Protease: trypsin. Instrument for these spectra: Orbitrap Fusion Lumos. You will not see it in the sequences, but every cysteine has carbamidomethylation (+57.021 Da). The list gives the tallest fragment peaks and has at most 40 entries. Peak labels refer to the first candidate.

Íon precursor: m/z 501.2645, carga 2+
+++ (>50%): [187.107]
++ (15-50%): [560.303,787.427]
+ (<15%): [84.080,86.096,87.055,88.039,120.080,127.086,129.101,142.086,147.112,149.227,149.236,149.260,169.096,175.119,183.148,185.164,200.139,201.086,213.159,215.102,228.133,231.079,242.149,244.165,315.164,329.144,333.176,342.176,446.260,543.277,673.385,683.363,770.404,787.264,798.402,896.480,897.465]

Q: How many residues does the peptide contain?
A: The peptide is 9 residues long.

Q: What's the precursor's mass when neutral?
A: 1000.514 Da, the result of (m/z minus 1.00728) times 2.

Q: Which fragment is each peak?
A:
- K-NH3 immonium, 84.080
- L/I immonium, 86.096
- N immonium, 87.055
- a(1), 88.039
- y(1)-H2O, 129.101
- y(1), 147.112
- a(2), 187.107
- int. NI-CO, 200.139
- b(2), 215.102
- int. NI, 228.133
- y(3)-H2O, 315.164
- b(3), 329.144
- y(3), 333.176
- int. NIN, 342.176
- y(4), 446.260
- y(5)-NH3, 543.277
- y(5), 560.303
- y(6), 673.385
- y(7)-NH3, 770.404
- y(7), 787.427

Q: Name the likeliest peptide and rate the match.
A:
1. DVNINIGEK (confidence 0.99)

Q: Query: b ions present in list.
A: b2 and b3.

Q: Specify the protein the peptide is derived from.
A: S-layer protein (slp, Q6M088), residues 459 to 467.

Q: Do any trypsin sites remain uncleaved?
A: None.

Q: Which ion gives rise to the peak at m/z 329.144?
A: The signal at m/z 329.144 corresponds to b(3), namely the first 3 residues (DVN), charge 1+.